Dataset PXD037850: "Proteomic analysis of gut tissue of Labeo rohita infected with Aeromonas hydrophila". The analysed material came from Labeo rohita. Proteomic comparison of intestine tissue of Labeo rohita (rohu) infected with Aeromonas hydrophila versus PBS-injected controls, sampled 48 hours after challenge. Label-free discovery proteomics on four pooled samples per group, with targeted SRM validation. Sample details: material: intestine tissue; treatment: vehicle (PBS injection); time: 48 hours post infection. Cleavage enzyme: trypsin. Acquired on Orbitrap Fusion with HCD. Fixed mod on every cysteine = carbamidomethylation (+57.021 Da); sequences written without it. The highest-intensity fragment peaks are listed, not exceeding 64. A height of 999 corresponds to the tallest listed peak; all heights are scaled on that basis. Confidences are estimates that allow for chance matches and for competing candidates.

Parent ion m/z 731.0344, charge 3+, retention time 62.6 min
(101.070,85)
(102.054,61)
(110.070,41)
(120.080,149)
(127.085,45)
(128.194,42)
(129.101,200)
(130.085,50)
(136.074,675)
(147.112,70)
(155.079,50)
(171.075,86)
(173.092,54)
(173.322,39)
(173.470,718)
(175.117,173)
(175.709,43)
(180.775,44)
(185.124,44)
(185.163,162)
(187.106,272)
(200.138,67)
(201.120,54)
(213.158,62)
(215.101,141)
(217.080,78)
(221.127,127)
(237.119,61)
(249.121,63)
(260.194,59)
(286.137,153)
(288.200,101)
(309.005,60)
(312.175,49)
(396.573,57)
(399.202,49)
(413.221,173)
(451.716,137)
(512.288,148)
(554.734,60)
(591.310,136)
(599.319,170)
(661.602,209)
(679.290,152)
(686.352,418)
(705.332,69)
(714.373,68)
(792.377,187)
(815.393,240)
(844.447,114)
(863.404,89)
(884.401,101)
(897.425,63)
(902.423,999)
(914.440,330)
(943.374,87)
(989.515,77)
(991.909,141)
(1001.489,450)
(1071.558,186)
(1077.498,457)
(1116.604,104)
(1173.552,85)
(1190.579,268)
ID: DVALKEEEYIVSESSVTHR (high, 99%)
Modifications: none; Molecular formula: C94H151N25O35; Share of listed intensity explained: 58%; Backbone bonds with an ion: 13 of 18; Neutral mass: 2190.081 Da
Peak annotations:
(101.070,85) [?]
(102.054,61) [E immonium]
(110.070,41) [H immonium]
(120.080,149) [?]
(127.085,45) [?]
(128.194,42) [?]
(129.101,200) [?]
(130.085,50) [?]
(136.074,675) [Y immonium]
(147.112,70) [?]
(155.079,50) [?]
(171.075,86) [?]
(173.092,54) [?]
(173.322,39) [?]
(173.470,718) [?]
(175.117,173) [y1]
(175.709,43) [?]
(180.775,44) [?]
(185.124,44) [?]
(185.163,162) [IV-CO internal]
(187.106,272) [a2]
(200.138,67) [?]
(201.120,54) [VT internal]
(213.158,62) [IV internal]
(215.101,141) [b2]
(217.080,78) [SE internal]
(221.127,127) [?]
(237.119,61) [?]
(249.121,63) [?]
(260.194,59) [?]
(286.137,153) [b3]
(288.200,101) [?]
(309.005,60) [?]
(312.175,49) [y2]
(396.573,57) [?]
(399.202,49) [?]
(413.221,173) [y3]
(451.716,137) [y8 2+]
(512.288,148) [y4]
(554.734,60) [?]
(591.310,136) [?]
(599.319,170) [y5]
(661.602,209) [?]
(679.290,152) [?]
(686.352,418) [y6]
(705.332,69) [?]
(714.373,68) [?]
(792.377,187) [?]
(815.393,240) [y7]
(844.447,114) [?]
(863.404,89) [?]
(884.401,101) [?]
(897.425,63) [?]
(902.423,999) [y8]
(914.440,330) [b8]
(943.374,87) [?]
(989.515,77) [?]
(991.909,141) [?]
(1001.489,450) [y9]
(1071.558,186) [?]
(1077.498,457) [b9]
(1116.604,104) [?]
(1173.552,85) [b10-NH3]
(1190.579,268) [b10]